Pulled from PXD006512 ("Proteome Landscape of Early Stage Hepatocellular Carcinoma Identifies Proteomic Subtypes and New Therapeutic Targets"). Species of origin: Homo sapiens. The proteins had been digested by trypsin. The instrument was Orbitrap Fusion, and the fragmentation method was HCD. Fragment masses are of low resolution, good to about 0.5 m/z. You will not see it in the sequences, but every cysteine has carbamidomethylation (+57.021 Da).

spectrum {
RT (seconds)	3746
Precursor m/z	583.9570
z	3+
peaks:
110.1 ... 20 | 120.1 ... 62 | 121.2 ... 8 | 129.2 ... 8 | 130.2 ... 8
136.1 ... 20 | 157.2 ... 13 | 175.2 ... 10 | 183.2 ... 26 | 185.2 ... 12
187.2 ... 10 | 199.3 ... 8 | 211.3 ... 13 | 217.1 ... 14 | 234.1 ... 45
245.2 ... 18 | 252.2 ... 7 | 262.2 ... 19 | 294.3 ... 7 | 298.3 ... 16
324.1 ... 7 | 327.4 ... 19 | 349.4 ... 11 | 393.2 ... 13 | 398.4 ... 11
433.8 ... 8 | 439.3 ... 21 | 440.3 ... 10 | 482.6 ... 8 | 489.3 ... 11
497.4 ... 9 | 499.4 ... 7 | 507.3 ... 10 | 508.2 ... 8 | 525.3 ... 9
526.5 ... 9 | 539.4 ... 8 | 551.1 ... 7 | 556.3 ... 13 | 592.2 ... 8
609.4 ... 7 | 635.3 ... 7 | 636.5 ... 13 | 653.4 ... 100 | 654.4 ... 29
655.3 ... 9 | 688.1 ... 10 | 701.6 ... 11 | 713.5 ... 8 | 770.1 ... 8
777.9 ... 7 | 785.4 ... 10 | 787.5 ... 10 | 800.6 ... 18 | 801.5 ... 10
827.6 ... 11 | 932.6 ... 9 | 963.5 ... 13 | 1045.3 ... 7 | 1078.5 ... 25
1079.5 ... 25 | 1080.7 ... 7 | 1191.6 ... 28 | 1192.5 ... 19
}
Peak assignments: 110.1 -> imm(H) | 120.1 -> imm(F) | 129.2 -> y1-H2O | 130.2 -> y1-NH3 | 136.1 -> imm(Y) | 234.1 -> a2 | 245.2 -> b2-NH3 | 262.2 -> b2 | 327.4 -> y6^2 | 398.4 -> y3 | 482.6 -> y8^2 | 499.4 -> y4 | 556.3 -> y5 | 635.3 -> y6-H2O | 653.4 -> y6 | 701.6 -> y12^2 | 787.5 -> b7 | 963.5 -> y8 | 1078.5 -> y9 | 1191.6 -> y10 | 1192.5 -> y10 13C
Best candidate: NFSPIIDYFPGTHNK
Conf.: 99%
Modifications: none
Matched intensity: 50%
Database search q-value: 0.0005
Protein match: Cytochrome P450 2C9 (CYP2C9, P11712)
Organism: Homo sapiens
Observed mass: 1748.849 Da
Specificity: one end was not made by the enzyme